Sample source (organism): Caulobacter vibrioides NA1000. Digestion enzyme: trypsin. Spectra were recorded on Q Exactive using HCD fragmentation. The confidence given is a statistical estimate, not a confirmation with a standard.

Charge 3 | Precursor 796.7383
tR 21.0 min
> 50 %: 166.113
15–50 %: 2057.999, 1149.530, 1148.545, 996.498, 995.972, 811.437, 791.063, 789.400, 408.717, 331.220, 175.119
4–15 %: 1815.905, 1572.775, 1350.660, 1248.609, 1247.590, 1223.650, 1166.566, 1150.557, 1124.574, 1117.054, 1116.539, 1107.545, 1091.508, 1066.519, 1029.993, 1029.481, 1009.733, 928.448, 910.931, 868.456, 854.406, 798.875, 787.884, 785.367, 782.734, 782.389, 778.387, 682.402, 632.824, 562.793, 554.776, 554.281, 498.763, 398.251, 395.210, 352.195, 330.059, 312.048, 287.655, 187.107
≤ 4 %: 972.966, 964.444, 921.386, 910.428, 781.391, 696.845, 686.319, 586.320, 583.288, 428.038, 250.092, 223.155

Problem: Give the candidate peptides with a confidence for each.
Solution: AGLRGLNEGQQVGYELEQDRR
How sure: 0.99

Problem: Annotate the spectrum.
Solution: 166.113 (y2^2+); 175.119 (y1); 287.655 (y4^2+); 331.220 (y2); 398.251 (b4); 408.717 (y6^2+); 498.763 (b10^2+); 554.281 (b11-17^2+); 554.776 (y8^2+); 562.793 (b11^2+); 583.288 (y9^2+); 632.824 (y10^2+); 682.402 (b7); 686.319 (y5-17); 696.845 (y11^2+); 778.387 (b15-17^2+); 789.400 (y13^2+); 791.063 (precursor-17^3+); 811.437 (b8); 868.456 (b9); 910.931 (y15^2+); 928.448 (y7-17); 995.972 (y17^2+); 1029.481 (b19^2+); 1091.508 (y8-17); 1107.545 (b20^2+); 1124.574 (b11); 1148.545 (y9-17); 1150.557 (y20-17^2+); 1223.650 (b12); 1247.590 (y10-17); 1572.775 (b15); 2057.999 (b19)